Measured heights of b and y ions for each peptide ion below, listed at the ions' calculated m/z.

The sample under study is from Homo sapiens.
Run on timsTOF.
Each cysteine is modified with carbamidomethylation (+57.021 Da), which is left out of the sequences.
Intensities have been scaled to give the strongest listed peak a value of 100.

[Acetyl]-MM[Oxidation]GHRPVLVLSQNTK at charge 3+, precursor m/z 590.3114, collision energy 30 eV
321.094 41 b_2
336.141 63 b_5²⁺
345.693 63 y_6²⁺
362.203 67 y_3
378.115 33 b_3
384.668 61 b_6²⁺
434.202 79 b_7²⁺
490.262 37 y_4
490.744 87 b_8²⁺
515.174 39 b_4
540.278 46 b_9²⁺
577.294 39 y_5
596.820 45 b_10²⁺
627.880 100 y_11²⁺
640.336 81 b_11²⁺
671.275 45 b_5
690.378 60 y_6
696.410 50 y_12²⁺
704.365 47 b_12²⁺
724.920 58 y_13²⁺
761.387 72 b_13²⁺
789.446 93 y_7
798.438 42 y_14²⁺
867.396 21 b_7
902.531 48 y_8
980.480 30 b_8
1001.599 21 y_9
1079.549 34 b_9
1098.652 26 y_10
1192.633 16 b_10
1279.665 19 b_11

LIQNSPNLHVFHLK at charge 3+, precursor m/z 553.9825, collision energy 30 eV
227.175 38 b_2
260.197 29 y_2
355.234 24 b_3
390.729 51 y_6²⁺
397.256 32 y_3
469.277 31 b_4
504.293 39 y_8²⁺
509.277 37 b_9²⁺
544.324 79 y_4
552.819 32 y_9²⁺
556.309 55 b_5
596.335 35 y_10²⁺
643.393 73 y_5
653.357 100 y_11²⁺
653.362 61 b_6
700.875 71 b_12²⁺
717.386 49 y_12²⁺
757.417 24 b_13²⁺
773.928 40 y_13²⁺
780.452 31 y_6
893.536 26 y_7
1007.578 18 y_8
1104.631 25 y_9
1191.663 19 y_10

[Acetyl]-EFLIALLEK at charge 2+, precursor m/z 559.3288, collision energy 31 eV
276.155 59 y_2
319.129 91 b_2
389.239 52 y_3
432.213 100 b_3
502.324 65 y_4
573.361 65 y_5
616.334 48 b_5
686.445 85 y_6
799.529 65 y_7
946.597 43 y_8